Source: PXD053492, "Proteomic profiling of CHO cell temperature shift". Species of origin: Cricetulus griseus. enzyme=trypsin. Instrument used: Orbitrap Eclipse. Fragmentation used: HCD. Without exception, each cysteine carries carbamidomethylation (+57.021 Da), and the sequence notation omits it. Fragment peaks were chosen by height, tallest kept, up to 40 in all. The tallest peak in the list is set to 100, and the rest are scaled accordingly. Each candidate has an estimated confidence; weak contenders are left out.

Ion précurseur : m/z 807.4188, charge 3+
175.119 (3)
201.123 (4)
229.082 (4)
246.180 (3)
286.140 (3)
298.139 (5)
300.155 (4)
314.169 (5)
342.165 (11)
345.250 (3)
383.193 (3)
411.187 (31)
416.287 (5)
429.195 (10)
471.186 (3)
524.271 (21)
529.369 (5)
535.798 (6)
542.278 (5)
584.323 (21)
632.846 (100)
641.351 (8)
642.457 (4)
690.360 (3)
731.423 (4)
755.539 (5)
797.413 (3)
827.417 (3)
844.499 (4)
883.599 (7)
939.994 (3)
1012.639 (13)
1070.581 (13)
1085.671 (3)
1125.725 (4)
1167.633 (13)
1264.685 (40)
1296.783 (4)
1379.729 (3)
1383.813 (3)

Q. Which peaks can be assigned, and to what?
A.
- y1, 175.12
- y7, 844.50
- y9, 1070.58
- y9^2, 535.80
- y10, 1167.63
- y10^2, 584.32
- y11, 1264.69
- y11^2, 632.85
- y12, 1379.73
- y12^2, 690.36
- y17^2, 939.99
- b2, 229.08
- b3, 342.17
- b4, 429.20
- b5, 542.28
- b6, 641.35
- b8, 827.42
- b4-18, 411.19
- b5-18, 524.27
- a3, 314.17
- LS internal, 201.12
- VDA internal, 286.14
- DAL internal, 300.16

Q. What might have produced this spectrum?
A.
1. [+42.0106]-ADLSLVDALTDPPPEIEGEIKR (prob. 99%)
Probably mixed in: ETSGNLEQLLLAVVK, charge 2, m/z 807.46; its peaks: y2 246.18, y3 345.25, y4 416.29, y5 529.37, y6 642.46, y7 755.54, y8 883.60, y9 1012.64, y10 1125.73, y12 1296.78, y13 1383.81